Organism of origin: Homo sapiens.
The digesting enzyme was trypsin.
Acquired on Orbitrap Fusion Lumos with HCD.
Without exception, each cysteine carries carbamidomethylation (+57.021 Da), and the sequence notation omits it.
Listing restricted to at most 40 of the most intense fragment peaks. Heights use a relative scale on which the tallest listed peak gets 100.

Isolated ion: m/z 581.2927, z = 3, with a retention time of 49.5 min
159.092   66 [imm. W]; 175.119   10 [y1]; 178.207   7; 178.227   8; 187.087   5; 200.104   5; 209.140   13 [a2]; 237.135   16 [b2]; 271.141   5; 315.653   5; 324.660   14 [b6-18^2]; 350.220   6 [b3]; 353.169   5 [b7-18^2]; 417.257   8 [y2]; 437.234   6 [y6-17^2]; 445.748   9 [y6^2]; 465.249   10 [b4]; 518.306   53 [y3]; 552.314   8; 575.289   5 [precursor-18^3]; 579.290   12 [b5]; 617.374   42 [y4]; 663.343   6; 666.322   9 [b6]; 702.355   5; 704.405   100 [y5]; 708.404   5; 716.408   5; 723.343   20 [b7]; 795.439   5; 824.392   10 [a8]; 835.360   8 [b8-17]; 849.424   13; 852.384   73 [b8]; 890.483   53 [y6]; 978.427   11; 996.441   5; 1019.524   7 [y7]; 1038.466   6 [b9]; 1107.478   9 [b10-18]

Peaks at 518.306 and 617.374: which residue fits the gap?
Gap: 99.068 | Match: valine (V) | Residue mass: 99.068

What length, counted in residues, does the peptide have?
The peptide has 14 residues.

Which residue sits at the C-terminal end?
Arginine, R.

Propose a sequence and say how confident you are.
HVLDNSGEWSVTK(+114.04)R, probability 0.99

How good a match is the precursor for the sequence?
We calculate m/z 581.2921, so the error is +1.1 ppm.

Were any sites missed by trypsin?
Missed sites: 0.

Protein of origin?
Dephospho-CoA kinase domain-containing protein (DCAKD, Q8WVC6), residues 174 to 187.